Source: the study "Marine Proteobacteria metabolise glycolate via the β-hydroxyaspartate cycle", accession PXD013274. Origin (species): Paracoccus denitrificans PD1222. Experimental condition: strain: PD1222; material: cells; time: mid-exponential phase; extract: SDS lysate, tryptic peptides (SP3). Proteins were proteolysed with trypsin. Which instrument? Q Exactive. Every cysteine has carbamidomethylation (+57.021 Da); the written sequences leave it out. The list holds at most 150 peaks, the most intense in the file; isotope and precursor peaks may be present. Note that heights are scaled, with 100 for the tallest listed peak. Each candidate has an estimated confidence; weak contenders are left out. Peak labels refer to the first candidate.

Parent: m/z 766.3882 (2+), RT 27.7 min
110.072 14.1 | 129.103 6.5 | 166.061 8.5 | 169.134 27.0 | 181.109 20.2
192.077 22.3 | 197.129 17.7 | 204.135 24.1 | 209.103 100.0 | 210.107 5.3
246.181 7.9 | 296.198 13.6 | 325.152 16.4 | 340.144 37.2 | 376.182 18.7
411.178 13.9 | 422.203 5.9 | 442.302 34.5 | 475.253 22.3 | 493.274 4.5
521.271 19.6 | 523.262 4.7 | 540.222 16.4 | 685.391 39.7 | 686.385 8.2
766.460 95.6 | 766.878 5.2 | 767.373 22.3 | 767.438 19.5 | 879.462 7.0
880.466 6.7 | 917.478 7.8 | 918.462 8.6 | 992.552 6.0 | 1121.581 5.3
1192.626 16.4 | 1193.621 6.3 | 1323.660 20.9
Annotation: 204.135 -> y2; 376.182 -> y4; 475.253 -> y5; 685.391 -> y7; 879.462 -> y9; 992.552 -> y10; 1121.581 -> y11; 1192.626 -> y12; 1323.660 -> y13; 209.103 -> b2; 340.144 -> b3; 411.178 -> b4; 540.222 -> b5; 129.103 -> y1-H2O; 181.109 -> a2; 110.072 -> imm H; 210.107 -> b2 isotope; 880.466 -> y9 isotope; 1193.621 -> y12 isotope
Sequence: AHMAEIGHPIVGDGK (moderate, 80%); alternatively AHMAELGHPIVGDGK (very low, 20%)
I/L variants: identical fragment masses.
Measured neutral mass: 1530.762 Da